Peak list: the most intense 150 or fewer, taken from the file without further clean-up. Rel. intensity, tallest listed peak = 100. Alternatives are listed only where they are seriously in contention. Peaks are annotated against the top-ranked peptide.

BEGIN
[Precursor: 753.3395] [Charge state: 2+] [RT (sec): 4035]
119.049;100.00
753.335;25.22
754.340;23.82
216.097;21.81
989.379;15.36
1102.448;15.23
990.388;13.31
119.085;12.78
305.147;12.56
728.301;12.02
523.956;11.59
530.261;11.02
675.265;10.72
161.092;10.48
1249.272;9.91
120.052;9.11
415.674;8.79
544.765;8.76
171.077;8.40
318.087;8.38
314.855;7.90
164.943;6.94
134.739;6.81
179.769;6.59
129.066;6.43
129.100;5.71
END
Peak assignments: 161.092 y2, 216.097 internal SGA, 305.147 y4, 318.087 b3, 675.265 b8, 753.335 p^2, 989.379 b12, 990.388 b12 13C, 1102.448 b13
Suggested sequence: SDDGGAATAAGDLVSGAA (fairly high, 90%)
Modified residues: none
Chemical formula: C59H96N18O28
Theoretical neutral mass: 1504.6641 Da
Error: +0.2 ppm
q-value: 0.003
Cleavage: one end was not made by the enzyme

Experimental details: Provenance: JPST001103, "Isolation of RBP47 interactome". The sample under study is from Arabidopsis thaliana. Experimental condition: material: leaf; extract: anti-GFP immunoprecipitate, on-bead tryptic digest. The digestion used trypsin. Analysis was carried out on LTQ Orbitrap.